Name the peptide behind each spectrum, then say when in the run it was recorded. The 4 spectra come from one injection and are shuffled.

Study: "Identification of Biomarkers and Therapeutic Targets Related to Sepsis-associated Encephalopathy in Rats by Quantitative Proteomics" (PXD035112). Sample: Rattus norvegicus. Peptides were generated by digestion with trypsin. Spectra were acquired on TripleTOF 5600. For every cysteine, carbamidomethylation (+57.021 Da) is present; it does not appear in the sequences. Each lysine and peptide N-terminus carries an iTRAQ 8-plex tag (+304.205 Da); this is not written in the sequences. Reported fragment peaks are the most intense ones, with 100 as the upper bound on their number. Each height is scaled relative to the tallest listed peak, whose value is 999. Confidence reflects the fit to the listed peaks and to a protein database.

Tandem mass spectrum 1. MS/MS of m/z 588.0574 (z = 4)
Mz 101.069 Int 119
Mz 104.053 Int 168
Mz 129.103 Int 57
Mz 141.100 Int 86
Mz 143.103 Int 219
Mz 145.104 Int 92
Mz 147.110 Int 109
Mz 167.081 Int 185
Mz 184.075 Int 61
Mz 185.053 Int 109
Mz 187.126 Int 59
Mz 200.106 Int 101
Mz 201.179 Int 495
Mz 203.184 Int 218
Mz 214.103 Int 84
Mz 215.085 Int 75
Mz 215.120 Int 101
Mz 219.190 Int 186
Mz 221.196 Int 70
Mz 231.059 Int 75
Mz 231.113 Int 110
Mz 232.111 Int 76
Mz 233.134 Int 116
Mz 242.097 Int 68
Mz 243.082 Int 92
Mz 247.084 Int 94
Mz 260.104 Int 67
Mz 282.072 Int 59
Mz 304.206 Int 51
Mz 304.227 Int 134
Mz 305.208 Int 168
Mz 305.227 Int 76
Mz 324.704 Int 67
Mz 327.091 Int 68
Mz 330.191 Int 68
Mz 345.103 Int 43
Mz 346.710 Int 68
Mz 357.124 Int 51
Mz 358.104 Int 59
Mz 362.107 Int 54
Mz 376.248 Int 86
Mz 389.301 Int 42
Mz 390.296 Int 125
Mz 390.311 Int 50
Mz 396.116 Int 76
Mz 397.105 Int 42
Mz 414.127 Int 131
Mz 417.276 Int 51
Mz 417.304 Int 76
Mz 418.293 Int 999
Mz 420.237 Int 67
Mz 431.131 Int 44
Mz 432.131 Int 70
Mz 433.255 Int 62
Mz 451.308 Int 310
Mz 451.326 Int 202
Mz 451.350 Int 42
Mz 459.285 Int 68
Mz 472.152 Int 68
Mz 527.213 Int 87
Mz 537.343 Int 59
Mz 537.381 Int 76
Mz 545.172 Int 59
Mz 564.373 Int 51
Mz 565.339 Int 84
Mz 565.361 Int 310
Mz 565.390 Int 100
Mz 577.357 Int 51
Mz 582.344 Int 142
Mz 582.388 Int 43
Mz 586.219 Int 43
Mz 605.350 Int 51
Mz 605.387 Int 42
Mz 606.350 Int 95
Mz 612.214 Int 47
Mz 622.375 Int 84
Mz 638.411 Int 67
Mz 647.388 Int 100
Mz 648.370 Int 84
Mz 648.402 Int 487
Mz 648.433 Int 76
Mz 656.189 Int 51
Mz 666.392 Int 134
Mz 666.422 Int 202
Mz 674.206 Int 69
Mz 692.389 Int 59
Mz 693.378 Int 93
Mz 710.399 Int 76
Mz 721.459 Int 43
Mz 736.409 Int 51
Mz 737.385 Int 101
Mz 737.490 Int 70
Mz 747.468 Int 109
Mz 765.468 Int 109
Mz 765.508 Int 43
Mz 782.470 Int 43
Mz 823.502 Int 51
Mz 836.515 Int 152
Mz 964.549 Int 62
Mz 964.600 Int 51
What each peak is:
104.053: imm(M)
345.103: int. DDN
390.296: a1
418.293: b1
451.326: y1
537.381: a2
565.339: y2-NH3
565.361: b2
638.411: a3
648.402: b3-H2O
666.422: b3
693.378: y3-NH3
747.468: b4-H2O
765.468: b4
823.502: y4
836.515: b5
Matches:
- IFTVAQMDDNSIQMK: confident
RT (min): 47.1

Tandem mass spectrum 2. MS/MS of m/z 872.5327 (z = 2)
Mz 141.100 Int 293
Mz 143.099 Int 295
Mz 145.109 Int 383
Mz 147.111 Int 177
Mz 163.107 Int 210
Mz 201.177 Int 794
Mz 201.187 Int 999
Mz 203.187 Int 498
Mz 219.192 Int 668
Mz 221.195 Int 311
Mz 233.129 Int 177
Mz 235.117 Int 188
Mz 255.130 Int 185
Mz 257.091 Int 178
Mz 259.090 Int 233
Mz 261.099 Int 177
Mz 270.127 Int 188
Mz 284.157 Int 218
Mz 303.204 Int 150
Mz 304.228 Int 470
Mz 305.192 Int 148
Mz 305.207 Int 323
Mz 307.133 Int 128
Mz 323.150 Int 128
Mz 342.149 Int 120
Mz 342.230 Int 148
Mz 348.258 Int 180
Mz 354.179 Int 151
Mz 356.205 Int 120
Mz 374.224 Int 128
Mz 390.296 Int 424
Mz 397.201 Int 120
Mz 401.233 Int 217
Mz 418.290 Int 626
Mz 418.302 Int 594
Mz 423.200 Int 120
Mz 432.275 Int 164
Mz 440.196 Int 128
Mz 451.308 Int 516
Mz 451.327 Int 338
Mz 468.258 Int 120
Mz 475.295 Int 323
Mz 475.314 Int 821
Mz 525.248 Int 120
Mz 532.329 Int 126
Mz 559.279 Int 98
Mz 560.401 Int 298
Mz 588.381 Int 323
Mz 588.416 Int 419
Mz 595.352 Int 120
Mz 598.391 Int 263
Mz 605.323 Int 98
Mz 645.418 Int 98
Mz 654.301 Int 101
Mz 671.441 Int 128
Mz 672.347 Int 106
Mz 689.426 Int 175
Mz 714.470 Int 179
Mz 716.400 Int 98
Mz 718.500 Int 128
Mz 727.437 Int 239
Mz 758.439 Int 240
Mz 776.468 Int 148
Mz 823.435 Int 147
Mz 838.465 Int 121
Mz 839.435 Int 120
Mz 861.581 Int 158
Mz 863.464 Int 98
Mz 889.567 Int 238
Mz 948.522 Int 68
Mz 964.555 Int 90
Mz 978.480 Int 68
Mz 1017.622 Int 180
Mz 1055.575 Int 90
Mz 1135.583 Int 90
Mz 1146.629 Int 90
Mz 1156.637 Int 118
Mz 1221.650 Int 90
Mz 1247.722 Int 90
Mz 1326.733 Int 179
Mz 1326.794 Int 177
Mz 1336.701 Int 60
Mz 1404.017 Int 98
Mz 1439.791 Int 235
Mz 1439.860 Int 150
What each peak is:
390.296: a1
418.302: b1
475.314: b2
560.401: a3
598.391: y2
671.441: b4-H2O
727.437: y3
776.468: b5
838.465: y4-NH3
889.567: b6
1017.622: b7
1156.637: y7
1326.733: y9
Matches:
- LGITSLQEFK: confident
RT (min): 40.1

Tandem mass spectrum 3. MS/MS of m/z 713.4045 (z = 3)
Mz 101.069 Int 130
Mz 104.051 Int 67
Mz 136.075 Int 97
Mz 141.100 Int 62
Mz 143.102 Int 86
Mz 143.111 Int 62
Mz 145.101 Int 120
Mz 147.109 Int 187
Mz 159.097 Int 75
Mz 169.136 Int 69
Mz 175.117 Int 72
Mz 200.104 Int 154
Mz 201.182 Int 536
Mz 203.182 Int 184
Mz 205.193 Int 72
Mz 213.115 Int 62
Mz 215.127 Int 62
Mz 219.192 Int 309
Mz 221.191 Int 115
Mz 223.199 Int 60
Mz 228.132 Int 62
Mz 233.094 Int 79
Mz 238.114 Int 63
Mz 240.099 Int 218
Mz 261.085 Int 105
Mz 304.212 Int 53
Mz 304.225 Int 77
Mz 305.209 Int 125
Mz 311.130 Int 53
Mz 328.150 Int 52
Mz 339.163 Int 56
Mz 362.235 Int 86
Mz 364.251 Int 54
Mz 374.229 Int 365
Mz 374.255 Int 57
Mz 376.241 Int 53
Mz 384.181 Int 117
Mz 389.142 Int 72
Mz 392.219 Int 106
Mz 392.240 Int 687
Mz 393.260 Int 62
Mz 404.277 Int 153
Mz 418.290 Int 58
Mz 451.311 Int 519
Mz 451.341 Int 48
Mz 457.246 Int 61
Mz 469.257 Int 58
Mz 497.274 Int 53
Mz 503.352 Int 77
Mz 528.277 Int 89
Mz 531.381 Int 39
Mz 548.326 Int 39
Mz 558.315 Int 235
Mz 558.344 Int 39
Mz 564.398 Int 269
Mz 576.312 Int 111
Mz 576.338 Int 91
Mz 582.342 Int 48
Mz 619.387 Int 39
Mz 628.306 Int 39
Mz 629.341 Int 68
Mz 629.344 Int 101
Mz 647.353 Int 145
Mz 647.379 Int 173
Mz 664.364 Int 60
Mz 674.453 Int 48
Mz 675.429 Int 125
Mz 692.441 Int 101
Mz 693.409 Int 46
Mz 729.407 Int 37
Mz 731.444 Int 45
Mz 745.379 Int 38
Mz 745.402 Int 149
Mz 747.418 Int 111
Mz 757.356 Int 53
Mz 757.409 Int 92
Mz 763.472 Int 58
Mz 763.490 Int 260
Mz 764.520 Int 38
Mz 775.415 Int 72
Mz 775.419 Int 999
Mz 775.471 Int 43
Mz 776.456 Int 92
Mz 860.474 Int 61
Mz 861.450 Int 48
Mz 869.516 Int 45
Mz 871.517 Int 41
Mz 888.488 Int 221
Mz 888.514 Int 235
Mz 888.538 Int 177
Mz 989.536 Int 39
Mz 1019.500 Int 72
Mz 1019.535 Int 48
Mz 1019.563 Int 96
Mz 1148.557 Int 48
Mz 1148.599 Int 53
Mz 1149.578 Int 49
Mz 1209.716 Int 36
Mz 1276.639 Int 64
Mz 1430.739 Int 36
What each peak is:
101.069: imm(Q)
104.051: imm(M)
305.209: tag ion
364.251: a1
392.240: b1
451.311: y1
548.326: a3
558.315: b3-H2O
564.398: y2
576.338: b3
628.306: int. PSAQLM
629.344: b4-H2O
647.379: b4
675.429: y3-NH3
757.409: b5-H2O
763.490: y4
775.419: b5
888.514: b6
1019.563: b7
1148.599: b8
1276.639: b9
Matches:
- SPSAQLMEQVAQLK: confident
RT (min): 45.5

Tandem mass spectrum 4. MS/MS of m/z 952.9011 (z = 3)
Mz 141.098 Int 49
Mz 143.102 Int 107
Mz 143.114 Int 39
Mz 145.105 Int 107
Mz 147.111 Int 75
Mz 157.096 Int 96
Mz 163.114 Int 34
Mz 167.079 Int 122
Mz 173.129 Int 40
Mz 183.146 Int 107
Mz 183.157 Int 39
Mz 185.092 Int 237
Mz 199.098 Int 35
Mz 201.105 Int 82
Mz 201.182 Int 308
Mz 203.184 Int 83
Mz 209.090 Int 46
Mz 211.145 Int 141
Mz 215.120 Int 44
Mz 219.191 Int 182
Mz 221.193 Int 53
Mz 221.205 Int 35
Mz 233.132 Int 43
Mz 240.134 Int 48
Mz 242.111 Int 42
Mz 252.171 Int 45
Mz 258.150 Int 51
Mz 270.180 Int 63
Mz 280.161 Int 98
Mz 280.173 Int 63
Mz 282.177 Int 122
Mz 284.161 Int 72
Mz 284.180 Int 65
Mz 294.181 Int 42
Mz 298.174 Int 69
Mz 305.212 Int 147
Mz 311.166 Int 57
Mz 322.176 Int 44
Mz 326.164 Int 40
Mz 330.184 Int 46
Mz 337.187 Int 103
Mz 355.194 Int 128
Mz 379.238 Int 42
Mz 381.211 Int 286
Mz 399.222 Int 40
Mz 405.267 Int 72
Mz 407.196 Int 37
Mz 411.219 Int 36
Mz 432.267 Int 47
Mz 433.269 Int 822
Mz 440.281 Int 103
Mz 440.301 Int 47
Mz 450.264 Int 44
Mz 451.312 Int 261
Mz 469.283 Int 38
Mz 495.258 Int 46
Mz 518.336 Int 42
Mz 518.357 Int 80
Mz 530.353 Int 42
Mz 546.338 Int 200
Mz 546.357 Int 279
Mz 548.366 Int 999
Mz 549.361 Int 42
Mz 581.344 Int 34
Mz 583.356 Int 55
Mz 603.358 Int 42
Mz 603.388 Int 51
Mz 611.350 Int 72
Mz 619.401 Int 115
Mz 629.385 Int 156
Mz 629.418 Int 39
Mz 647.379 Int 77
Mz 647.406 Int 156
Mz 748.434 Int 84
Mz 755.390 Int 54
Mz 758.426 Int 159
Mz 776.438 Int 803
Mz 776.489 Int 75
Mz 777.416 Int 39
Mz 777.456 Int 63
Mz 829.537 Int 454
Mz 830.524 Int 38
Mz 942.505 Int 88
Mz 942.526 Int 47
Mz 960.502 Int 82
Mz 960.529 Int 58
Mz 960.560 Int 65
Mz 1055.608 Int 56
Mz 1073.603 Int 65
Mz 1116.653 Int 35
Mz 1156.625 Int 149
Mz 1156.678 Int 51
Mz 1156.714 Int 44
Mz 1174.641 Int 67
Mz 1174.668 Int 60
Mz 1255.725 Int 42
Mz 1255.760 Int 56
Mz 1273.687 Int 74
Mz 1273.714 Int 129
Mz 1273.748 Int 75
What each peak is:
157.096: int. PS-CO
167.079: int. PS-H2O
183.146: int. PL-CO
185.092: int. PS
211.145: int. PL
280.161: int. PSI-H2O
282.177: int. PLA
284.161: int. VPS
298.174: int. PSI
305.212: tag ion
355.194: int. PSIG
399.222: int. PSIT
405.267: a1
411.219: int. AEPL
433.269: b1
451.312: y1
518.357: a2
530.353: y2-H2O
546.357: b2
548.366: y2
619.401: y3
629.385: b3-H2O
647.406: b3
758.426: b4-H2O
776.438: b4
829.537: y5
942.526: b6-H2O
960.529: b6
1055.608: b7-H2O
1073.603: b7
1116.653: y8
1156.625: b8-H2O
1174.668: b8
1255.725: b9-H2O
1273.714: b9
Matches:
- QITEPSITVPSIGLSAEPLAPK: confident
RT (min): 47.7